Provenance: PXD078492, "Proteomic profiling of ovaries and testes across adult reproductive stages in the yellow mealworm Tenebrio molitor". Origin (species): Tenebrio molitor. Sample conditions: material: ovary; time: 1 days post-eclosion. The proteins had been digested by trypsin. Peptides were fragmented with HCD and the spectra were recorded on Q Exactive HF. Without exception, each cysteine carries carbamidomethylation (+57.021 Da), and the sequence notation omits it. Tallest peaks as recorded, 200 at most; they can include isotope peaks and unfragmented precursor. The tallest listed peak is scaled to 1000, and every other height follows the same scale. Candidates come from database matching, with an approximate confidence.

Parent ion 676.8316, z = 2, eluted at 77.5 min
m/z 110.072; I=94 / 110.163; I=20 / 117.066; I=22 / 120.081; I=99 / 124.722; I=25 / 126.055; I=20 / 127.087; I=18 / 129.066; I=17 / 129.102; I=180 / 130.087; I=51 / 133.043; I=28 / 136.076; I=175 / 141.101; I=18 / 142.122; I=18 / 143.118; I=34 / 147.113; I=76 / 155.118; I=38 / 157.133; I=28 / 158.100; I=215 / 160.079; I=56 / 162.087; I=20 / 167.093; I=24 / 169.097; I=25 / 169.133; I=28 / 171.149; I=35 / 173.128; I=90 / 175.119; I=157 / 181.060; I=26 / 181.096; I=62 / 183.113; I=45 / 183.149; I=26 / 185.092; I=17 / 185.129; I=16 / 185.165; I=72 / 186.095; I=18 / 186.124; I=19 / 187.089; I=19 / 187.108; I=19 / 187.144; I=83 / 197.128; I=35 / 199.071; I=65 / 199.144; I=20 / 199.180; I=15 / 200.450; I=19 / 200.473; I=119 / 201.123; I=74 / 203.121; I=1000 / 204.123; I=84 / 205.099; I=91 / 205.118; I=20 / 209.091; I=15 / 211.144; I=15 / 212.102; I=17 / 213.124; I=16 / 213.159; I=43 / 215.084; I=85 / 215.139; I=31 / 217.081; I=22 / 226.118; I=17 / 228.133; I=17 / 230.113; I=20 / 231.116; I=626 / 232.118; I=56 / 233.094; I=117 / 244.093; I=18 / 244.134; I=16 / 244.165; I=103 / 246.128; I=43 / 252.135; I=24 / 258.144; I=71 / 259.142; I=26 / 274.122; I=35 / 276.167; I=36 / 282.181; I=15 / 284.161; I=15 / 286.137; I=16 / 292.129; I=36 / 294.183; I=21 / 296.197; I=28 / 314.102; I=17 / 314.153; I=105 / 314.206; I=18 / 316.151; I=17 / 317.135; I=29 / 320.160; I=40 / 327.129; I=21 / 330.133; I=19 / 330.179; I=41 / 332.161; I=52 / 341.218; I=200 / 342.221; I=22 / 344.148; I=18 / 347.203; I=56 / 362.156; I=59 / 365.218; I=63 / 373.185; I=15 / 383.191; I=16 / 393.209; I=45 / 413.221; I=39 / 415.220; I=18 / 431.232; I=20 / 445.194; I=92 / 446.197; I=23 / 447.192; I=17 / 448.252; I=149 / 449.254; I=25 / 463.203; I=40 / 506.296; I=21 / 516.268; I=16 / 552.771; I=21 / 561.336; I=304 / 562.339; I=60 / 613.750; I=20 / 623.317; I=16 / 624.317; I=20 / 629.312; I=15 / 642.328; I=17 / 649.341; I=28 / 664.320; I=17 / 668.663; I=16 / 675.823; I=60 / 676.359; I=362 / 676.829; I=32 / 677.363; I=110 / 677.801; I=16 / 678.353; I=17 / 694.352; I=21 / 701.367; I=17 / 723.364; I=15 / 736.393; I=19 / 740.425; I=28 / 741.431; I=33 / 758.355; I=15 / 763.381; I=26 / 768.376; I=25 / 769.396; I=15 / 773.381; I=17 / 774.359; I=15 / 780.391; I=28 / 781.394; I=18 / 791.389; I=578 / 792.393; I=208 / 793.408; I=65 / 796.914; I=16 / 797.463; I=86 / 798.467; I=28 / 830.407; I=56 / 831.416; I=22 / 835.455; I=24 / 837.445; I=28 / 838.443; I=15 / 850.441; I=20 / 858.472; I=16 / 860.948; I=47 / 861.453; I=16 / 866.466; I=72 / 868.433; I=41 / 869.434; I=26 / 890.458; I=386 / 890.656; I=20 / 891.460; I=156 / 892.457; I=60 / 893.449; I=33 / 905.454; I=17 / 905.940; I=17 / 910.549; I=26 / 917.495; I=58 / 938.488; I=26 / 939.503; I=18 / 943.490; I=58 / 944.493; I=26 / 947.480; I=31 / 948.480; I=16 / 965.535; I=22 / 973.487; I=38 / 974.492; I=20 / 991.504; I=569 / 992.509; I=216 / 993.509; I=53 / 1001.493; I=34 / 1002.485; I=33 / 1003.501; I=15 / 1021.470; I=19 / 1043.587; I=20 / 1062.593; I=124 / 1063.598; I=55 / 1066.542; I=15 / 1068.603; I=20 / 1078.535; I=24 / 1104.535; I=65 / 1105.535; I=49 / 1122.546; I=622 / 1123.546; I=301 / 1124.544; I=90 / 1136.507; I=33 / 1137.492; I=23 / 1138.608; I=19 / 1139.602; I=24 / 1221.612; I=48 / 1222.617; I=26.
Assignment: MVMTVDDITATR, high, 99%
Modifications: none
Chemical formula: C55H97N15O20S2
Calculated mass: 1351.6476 Da
Mass error: +0.8 ppm
Matched intensity: 57%
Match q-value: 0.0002
Source protein: Fatty acid-binding protein, muscle (GEV33_010106, A0A8J6HDJ3)
Protein positions: 120-131
Taxon: Tenebrio molitor
Measured neutral mass: 1351.649 Da
Residues the ladder does not order: none
Peaks accounted for: 203.12 a2; 231.12 b2; 1122.55 y10; 791.39 y7; 991.50 y9; 890.46 y8; 561.34 y5; 1123.55 y10+i; 992.51 y9+i; 792.39 y7+i; 175.12 y1; 891.46 y8+i; 448.25 y4; 233.09 int MT; 314.15 int VMT-H2O; 445.19 b4-H2O; 205.10 int MT-CO; 173.13 int TV-CO; 1124.54 y10+2i; 215.08 int MT-H2O; 204.12 a2+i; 187.14 int IT-CO; 201.12 int TV; 1104.54 y10-H2O; 892.46 y8+2i; 562.34 y5+i; 362.16 b3; 232.12 b2+i; 347.20 y3; 993.51 y9+2i; 332.16 int VMT; 1105.54 y10-H2O+i; 1221.61 y11; 183.11 int TV-H2O; 330.18 y3-NH3; 463.20 b4; 973.49 y9-H2O; 276.17 y2; 197.13 int IT-H2O; 676.83 p²⁺; 215.14 int IT; 1222.62 y11+i; 259.14 y2-NH3; 449.25 y4+i; 446.20 b4-H2O+i; 552.77 y10-H2O²⁺; 431.23 int VMTV; 974.49 y9-H2O+i; 344.15 b3-H2O; 447.19 int MTVD; 316.15 int TVD; 773.38 y7-H2O; 774.36 y7-NH3